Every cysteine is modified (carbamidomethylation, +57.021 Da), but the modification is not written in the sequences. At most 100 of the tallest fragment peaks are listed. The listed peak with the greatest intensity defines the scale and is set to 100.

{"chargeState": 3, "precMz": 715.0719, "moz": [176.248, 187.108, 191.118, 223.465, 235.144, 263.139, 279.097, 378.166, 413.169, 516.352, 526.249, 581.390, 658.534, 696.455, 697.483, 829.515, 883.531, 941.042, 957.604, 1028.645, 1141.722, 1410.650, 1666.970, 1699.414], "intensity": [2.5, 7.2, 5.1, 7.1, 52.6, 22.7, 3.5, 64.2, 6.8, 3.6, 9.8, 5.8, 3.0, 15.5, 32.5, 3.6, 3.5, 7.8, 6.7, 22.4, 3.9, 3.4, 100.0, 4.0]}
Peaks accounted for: 516.352 = y4; 829.515 = y7 +LAE; 957.604 = y8 +K; 1028.645 = y9 +A; 1141.722 = y10 +I; 1666.970 = y15; 883.531 = y16(2+) +V; 941.042 = y17(2+) +D; 263.139 = b2 +VY; 378.166 = b3 +D; 235.144 = a2; 279.097 = internal YD; 413.169 = internal PADE; 526.249 = internal PADEL
Top candidate: VYDVPADELIAKLAEQLKK
Certainty: 90%
PTMs: none
Chemical formula: C98H163N23O30
Explained intensity: 78%
Bond coverage: 8 of 18
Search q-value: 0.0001

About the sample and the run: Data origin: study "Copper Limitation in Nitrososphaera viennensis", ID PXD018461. Source organism: Nitrososphaera viennensis EN76. Conditions of this sample: strain: EN76; material: cells; treatment: copper limitation (TETA chelator); time: 13 days; extract: TRIzol protein extract. Protease: trypsin. Spectrometer: Q Exactive Plus. Fragments with a clear isotope pattern were recalculated as singly charged ions.